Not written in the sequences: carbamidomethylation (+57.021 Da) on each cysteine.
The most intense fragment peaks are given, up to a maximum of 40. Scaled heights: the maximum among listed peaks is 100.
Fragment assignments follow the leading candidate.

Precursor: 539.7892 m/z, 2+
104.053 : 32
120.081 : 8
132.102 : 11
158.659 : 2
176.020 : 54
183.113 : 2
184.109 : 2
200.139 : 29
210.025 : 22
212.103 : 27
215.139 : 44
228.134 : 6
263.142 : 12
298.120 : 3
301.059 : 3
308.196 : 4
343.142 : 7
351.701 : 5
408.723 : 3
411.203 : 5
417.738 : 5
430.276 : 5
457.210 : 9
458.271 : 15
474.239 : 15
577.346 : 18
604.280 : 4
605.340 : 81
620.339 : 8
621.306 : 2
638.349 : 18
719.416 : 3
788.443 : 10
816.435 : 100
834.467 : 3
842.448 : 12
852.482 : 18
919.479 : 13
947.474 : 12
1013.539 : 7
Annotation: 132.102 [y1 +I]; 263.142 [y2 +M]; 474.239 [y4 +PN]; 621.306 [y5 +F]; 458.271 [b4]; 605.340 [b5 +F]; 351.701 [b6++ +P]; 816.435 [b7 +N]; 408.723 [b7++]; 947.474 [b8 +M]; 457.210 [y4-NH3]; 604.280 [y5-NH3]; 430.276 [a4]; 577.346 [a5]; 788.443 [a7]; 919.479 [a8]; 184.109 [int. PN-CO]; 212.103 [int. PN]; 215.139 [int. TI]; 343.142 [int. PNM]; 104.053 [immonium M]; 120.081 [immonium F]
Sequence: RSTIFPNMI, probability 0.99
Mods: none; Chemical formula: C48H79N13O13S; Cleavages seen: 5 of 8; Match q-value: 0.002; From protein: Small ribosomal subunit protein uS19 (rpsS, P0A7U5); Residues: 37-45; Measured neutral mass: 1077.564 Da; Peptide ends: one end was not made by the enzyme; Order not fixed by the main ion series: R1-I4

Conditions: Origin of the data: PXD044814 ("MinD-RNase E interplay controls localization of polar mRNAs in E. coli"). Species: Escherichia coli. Conditions of this sample: strain: chi1488 (minicell-producing); material: minicells (cell poles); extract: anti-GFP pull-down of MS2-GFP-bound RNA, on-bead tryptic digest. Cleavage enzyme: trypsin. Measurements were performed with Q Exactive Plus as the instrument. The software merged each recognised isotope cluster into one peak at charge 1.